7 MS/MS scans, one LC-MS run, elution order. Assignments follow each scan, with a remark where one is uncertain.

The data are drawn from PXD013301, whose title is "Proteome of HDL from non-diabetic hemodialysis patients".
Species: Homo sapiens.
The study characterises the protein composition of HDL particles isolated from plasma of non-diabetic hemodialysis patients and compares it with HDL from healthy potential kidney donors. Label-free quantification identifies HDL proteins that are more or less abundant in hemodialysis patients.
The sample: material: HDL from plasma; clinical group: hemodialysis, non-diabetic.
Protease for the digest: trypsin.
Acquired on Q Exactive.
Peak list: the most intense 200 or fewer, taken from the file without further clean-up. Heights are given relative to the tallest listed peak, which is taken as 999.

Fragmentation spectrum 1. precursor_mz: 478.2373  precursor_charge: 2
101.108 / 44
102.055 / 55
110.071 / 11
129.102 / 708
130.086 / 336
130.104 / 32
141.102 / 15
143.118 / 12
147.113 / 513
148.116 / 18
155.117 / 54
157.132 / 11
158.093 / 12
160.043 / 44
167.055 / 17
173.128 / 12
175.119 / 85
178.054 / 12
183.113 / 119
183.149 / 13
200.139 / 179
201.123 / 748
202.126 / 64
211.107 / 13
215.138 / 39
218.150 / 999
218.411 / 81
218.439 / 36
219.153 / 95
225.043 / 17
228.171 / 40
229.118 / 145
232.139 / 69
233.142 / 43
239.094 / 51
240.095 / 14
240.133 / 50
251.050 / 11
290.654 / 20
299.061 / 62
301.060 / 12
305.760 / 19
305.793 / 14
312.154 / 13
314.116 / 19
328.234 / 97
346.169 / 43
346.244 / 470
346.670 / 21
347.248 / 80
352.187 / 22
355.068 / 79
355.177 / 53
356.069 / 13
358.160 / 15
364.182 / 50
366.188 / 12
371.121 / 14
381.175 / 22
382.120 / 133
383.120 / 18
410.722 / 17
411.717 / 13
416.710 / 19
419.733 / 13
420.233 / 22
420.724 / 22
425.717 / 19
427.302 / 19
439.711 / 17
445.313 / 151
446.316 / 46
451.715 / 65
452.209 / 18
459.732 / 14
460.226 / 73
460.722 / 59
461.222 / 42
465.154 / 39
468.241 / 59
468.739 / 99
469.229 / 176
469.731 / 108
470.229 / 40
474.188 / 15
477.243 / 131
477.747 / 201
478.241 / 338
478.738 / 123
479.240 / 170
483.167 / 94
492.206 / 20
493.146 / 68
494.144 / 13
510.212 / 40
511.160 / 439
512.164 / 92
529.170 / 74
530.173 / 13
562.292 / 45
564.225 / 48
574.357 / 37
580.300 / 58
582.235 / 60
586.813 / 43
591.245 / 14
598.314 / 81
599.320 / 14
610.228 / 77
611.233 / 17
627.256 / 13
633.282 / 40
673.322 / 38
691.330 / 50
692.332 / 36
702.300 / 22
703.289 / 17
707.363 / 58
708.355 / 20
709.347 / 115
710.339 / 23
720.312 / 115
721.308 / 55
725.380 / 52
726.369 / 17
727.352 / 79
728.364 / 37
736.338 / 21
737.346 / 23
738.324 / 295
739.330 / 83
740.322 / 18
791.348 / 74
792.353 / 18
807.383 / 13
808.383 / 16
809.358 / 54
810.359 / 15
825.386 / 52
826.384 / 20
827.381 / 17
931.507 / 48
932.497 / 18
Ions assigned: 147.113 y1 | 218.150 y2 | 346.244 y3 | 445.313 y4 | 574.357 y5 | 727.352 y6 | 364.182 y6++ | 420.724 y7++ | 229.118 b2 | 382.120 b3 | 511.160 b4 | 610.228 b5 | 738.324 b6 | 809.358 b7 | 129.102 y1-H2O | 130.086 y1-NH3 | 200.139 y2-H2O | 328.234 y3-H2O | 427.302 y4-H2O | 709.347 y6-H2O | 355.177 y6-H2O++ | 411.717 y7-H2O++ | 211.107 b2-H2O | 493.146 b4-H2O | 720.312 b6-H2O | 791.348 b7-H2O | 201.123 a2 | 483.167 a4 | 582.235 a5 | 469.229 precursor-H2O++ | 228.171 internal-VK | 510.212 internal-E[+23.9581]EVK | 101.108 immonium K | 102.055 immonium E | 130.104 y1-H2O iso1 | 148.116 y1 iso1 | 202.126 a2 iso1 | 219.153 y2 iso1 | 347.248 y3 iso1 | 383.120 b3 iso1 | 446.316 y4 iso1 | 469.731 precursor-H2O++ iso1 | 470.229 precursor-H2O++ iso2 | 512.164 b4 iso1 | 611.233 b5 iso1 | 739.330 b6 iso1 | 792.353 b7-H2O iso1 | 810.359 b7 iso1
ID: DLEEVKAK plus an aluminium ion in place of three protons (+23.958 Da), site not determined
Reliability: high
Alternative assignments: none

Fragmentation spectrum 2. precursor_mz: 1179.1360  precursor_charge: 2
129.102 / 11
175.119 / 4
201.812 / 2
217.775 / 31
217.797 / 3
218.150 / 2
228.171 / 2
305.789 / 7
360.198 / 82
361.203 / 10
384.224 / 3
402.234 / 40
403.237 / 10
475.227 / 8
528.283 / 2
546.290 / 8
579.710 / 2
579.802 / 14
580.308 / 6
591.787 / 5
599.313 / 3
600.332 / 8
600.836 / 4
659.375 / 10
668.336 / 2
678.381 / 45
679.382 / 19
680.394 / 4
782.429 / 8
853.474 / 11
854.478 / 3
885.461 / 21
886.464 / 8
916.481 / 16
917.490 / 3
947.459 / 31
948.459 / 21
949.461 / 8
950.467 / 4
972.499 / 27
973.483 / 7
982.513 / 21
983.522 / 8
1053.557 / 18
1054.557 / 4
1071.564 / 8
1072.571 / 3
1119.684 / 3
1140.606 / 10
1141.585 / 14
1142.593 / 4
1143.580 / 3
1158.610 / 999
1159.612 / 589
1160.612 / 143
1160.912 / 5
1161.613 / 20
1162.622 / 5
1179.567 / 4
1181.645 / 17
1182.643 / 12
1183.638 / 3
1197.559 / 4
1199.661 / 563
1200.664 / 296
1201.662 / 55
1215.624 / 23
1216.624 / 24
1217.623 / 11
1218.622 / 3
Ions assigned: 916.481 y10 | 1158.610 y12 | 1199.661 b11 | 600.332 b11++ | 1140.606 y12-H2O | 1141.585 y12-NH3 | 1181.645 b11-H2O | 600.836 b11++ iso1 | 917.490 y10 iso1 | 1142.593 y12-NH3 iso1 | 1159.612 y12 iso1 | 1160.612 y12 iso2 | 1161.613 y12 iso3 | 1182.643 b11-H2O iso1 | 1183.638 b11-H2O iso2 | 1200.664 b11 iso1 | 1201.662 b11 iso2
ID: KLISPESTVMLLEAQAATGGIID
Reliability: low
Alternative assignments: none

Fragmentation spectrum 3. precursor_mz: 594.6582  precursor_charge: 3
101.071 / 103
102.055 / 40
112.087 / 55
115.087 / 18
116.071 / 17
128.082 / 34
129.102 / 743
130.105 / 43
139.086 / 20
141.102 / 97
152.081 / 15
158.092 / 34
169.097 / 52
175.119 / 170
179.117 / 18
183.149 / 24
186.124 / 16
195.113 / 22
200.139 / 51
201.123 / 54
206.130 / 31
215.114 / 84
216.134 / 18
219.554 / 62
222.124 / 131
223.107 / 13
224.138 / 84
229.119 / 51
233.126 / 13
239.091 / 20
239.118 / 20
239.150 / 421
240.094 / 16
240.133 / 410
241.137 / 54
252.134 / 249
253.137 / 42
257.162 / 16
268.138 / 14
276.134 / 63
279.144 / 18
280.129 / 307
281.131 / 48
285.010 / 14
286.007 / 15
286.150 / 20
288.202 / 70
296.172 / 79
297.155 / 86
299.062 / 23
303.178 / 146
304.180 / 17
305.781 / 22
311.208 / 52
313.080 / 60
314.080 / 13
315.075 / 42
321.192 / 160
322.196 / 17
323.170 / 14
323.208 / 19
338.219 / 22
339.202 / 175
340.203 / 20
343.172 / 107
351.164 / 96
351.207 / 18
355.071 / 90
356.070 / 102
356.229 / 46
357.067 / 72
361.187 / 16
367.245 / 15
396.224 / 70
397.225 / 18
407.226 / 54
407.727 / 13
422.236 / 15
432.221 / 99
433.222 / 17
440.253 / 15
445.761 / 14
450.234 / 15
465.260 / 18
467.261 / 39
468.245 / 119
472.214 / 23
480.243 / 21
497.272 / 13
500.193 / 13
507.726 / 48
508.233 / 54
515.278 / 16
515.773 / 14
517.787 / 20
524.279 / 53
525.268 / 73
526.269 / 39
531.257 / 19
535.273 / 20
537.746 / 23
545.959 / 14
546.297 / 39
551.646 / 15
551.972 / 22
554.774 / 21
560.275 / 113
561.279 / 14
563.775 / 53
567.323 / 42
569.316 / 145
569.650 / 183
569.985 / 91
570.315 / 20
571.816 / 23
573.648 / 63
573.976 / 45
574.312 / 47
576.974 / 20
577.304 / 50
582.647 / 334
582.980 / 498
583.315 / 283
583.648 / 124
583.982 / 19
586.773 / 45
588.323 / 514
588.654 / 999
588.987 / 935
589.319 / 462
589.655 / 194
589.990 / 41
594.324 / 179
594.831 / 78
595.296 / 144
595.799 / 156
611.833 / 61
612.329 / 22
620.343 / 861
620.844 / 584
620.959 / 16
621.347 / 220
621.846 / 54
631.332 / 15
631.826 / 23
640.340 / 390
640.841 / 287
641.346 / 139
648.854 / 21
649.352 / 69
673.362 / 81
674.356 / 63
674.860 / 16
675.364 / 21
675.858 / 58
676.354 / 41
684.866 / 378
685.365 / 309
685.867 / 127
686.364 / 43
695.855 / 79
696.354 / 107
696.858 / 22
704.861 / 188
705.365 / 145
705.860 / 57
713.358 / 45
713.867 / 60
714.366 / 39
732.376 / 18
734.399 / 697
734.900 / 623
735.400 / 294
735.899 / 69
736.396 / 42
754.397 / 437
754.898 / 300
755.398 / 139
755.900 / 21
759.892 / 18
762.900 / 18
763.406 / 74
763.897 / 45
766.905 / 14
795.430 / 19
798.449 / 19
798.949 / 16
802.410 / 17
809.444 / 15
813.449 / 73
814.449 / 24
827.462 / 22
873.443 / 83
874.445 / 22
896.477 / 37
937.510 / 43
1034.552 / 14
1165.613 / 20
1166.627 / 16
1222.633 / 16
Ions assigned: 175.119 y1 | 303.178 y3 | 432.221 y4 | 560.275 y5 | 673.362 y6 | 802.410 y7 | 873.443 y8 | 515.278 y9++ | 571.816 y10++ | 620.343 y11++ | 684.866 y12++ | 734.399 y13++ | 551.972 y14+++ | 158.092 y1-NH3 | 286.150 y3-NH3 | 675.858 y12-H2O++ | 297.155 b2-H2O | 396.224 b3-H2O | 525.268 b4-H2O | 546.297 b9-H2O++ | 759.892 b13-H2O++ | 101.071 a1 | 588.654 precursor-H2O+++ | 367.245 internal-PLR | 567.323 internal-PLRAE | 102.055 immonium E | 112.087 immonium R-NH3 | 304.180 y3 iso1 | 397.225 b3-H2O iso1 | 433.222 y4 iso1 | 526.269 b4-H2O iso1 | 561.279 y5 iso1 | 588.987 precursor-H2O+++ iso1 | 589.319 precursor-H2O+++ iso2 | 589.655 precursor-H2O+++ iso3 | 620.844 y11++ iso1 | 621.347 y11++ iso2 | 621.846 y11++ iso3 | 676.354 y12-H2O++ iso1 | 685.365 y12++ iso1 | 685.867 y12++ iso2 | 686.364 y12++ iso3 | 734.900 y13++ iso1 | 735.400 y13++ iso2 | 735.899 y13++ iso3 | 874.445 y8 iso1
ID: QK[+58.0055]VEPLRAELQEGAR
Reliability: very low
Alternative assignments: none

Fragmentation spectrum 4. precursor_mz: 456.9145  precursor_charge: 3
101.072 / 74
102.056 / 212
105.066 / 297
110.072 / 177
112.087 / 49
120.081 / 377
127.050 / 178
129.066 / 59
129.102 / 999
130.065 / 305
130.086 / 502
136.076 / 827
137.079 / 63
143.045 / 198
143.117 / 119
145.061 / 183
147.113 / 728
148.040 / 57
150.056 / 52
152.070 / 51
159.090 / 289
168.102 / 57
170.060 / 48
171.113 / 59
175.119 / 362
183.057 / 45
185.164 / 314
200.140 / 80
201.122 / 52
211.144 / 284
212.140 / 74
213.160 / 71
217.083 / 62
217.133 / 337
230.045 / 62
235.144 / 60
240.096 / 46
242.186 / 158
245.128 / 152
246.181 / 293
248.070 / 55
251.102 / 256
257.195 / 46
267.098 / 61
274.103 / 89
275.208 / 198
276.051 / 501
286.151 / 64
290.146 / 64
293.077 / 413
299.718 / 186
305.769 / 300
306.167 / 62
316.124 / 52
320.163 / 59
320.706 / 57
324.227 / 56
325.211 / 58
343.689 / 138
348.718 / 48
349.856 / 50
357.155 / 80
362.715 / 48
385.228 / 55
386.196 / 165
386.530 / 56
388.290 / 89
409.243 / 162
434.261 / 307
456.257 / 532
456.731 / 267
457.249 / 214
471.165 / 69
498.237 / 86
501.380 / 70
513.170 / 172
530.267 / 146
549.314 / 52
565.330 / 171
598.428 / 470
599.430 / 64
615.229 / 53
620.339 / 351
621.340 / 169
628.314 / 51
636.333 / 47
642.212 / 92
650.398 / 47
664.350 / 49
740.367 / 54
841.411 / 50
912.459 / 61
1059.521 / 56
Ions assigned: 175.119 y1 | 498.237 y3 | 306.167 y4++ | 740.367 y5 | 841.411 y6 | 912.459 y7 | 1059.521 y8 | 530.267 y8++ | 386.196 y9+++ | 628.314 y10++ | 213.160 b2 | 286.151 y2-H2O | 185.164 a2 | 102.056 immonium E | 110.072 immonium H | 112.087 immonium R-NH3 | 120.081 immonium F | 386.530 y9+++ iso1
ID: LVPFATELH[+57.0215]ER
Reliability: very low
Alternative assignments: none

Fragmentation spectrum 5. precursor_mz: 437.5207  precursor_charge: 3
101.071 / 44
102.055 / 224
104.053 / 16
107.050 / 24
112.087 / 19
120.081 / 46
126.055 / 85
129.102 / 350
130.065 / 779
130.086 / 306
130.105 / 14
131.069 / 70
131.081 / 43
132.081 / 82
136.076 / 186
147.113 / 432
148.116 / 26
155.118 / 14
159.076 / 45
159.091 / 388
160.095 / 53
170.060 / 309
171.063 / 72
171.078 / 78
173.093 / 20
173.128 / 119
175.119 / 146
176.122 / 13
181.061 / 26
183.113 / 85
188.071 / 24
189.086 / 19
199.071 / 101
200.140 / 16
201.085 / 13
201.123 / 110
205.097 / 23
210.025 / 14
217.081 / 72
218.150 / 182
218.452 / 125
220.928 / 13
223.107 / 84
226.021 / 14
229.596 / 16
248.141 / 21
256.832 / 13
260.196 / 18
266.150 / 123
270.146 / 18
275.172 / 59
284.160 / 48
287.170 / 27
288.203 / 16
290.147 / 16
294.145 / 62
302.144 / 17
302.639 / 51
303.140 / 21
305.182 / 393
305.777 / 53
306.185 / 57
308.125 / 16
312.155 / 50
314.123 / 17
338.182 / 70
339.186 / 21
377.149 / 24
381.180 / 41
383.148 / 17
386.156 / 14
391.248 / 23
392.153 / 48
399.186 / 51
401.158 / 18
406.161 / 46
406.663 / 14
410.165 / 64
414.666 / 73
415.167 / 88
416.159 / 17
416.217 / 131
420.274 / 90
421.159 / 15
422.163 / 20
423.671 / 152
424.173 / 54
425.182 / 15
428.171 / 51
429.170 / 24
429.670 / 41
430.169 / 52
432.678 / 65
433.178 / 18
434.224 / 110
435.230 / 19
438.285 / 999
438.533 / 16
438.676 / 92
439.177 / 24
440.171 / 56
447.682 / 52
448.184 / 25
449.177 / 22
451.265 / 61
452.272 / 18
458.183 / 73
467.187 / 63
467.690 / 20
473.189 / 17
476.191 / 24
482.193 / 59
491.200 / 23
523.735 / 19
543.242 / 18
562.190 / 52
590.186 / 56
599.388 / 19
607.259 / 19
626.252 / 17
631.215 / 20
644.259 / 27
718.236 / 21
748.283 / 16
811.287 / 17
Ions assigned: 147.113 y1 | 218.150 y2 | 305.182 y3 | 458.183 y4 | 229.596 y4++ | 644.259 y5 | 447.682 y7++ | 491.200 y8++ | 217.081 b2 | 129.102 y1-H2O | 130.086 y1-NH3 | 200.140 y2-H2O | 201.123 y2-NH3 | 287.170 y3-H2O | 440.171 y4-H2O | 626.252 y5-H2O | 314.123 y5-NH3++ | 482.193 y8-H2O++ | 199.071 b2-H2O | 312.155 b3-H2O | 399.186 b4-H2O | 102.055 a1 | 189.086 a2 | 590.186 internal-SYWE[+23.9581] | 136.076 immonium Y | 159.091 immonium W | 130.105 y1-H2O iso1 | 148.116 y1 iso1 | 160.095 immonium W iso1 | 306.185 y3 iso1 | 448.184 y7++ iso1
ID: ESLSSYWESAK + an aluminium ion in place of three protons (+23.958 Da) (site open)
Reliability: high
Alternative assignments: none

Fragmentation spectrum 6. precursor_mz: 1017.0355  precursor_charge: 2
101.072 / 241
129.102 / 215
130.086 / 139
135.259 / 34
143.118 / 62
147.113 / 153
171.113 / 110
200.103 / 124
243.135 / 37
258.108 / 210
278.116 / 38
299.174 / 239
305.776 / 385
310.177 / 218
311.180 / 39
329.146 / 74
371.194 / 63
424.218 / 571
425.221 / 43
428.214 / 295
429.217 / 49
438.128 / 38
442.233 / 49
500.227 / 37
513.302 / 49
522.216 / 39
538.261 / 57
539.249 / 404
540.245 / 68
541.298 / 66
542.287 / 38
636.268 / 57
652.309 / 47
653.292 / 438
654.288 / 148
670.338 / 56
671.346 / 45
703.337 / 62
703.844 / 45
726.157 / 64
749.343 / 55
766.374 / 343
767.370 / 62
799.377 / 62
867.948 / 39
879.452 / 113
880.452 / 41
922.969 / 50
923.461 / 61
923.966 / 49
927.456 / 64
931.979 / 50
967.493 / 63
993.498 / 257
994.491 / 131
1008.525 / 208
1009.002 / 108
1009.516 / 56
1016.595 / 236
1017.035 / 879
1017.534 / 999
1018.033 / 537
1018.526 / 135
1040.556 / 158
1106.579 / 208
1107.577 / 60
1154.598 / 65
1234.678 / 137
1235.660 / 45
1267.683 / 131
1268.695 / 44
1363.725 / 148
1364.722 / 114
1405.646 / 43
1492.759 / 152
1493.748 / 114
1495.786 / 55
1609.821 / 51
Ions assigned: 147.113 y1 | 310.177 y2 | 424.218 y3 | 539.249 y4 | 653.292 y5 | 766.374 y6 | 879.452 y7 | 993.498 y8 | 1106.579 y9 | 1234.678 y10 | 1363.725 y11 | 1492.759 y12 | 867.948 y14++ | 931.979 y15++ | 967.493 y16++ | 171.113 b2 | 299.174 b3 | 428.214 b4 | 541.298 b5 | 670.338 b6 | 799.377 b7 | 1040.556 b9 | 1154.598 b10 | 1267.683 b11 | 1609.821 b14 | 129.102 y1-H2O | 130.086 y1-NH3 | 522.216 y4-NH3 | 636.268 y5-NH3 | 749.343 y6-NH3 | 922.969 y15-H2O++ | 143.118 a2 | 513.302 a5 | 1008.525 precursor-NH3++ | 1017.035 precursor++ | 200.103 internal-AQ | 243.135 internal-EL | 258.108 internal-QE | 278.116 internal-NY | 329.146 internal-AQE | 371.194 internal-QEL | 101.072 immonium Q | 311.180 y2 iso1 | 425.221 y3 iso1 | 429.217 b4 iso1 | 671.346 b6 iso1 | 880.452 y7 iso1 | 1017.534 precursor++ iso1 | 1018.033 precursor++ iso2 | 1018.526 precursor++ iso3 | 1107.577 y9 iso1 | 1268.695 b11 iso1 | 1364.722 y11 iso1
ID: VAQELEEKLNILNN[+0.9840]NYK
Reliability: moderate
Alternative assignments: VAQELEEKLNILNNN[+0.9840]YK, very low; VAQELEEKLNILN[+0.9840]NNYK, very low
The peaks do not settle the modification site.

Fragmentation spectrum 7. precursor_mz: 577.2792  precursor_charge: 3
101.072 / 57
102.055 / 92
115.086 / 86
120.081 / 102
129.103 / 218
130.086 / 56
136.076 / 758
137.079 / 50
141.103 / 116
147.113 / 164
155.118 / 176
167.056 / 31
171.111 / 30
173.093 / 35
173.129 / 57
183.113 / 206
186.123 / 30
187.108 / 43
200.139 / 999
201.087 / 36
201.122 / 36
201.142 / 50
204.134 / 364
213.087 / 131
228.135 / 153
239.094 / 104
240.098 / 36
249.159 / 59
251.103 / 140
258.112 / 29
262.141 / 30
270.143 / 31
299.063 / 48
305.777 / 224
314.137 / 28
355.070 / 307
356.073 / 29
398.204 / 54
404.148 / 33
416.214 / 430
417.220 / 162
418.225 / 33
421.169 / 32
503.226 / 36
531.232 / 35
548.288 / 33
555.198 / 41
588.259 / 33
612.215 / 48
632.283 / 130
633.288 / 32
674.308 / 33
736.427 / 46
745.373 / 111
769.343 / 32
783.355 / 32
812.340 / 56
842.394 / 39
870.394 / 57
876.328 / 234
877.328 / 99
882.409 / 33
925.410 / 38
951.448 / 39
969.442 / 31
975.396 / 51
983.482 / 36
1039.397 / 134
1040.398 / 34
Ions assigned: none
ID: no confident match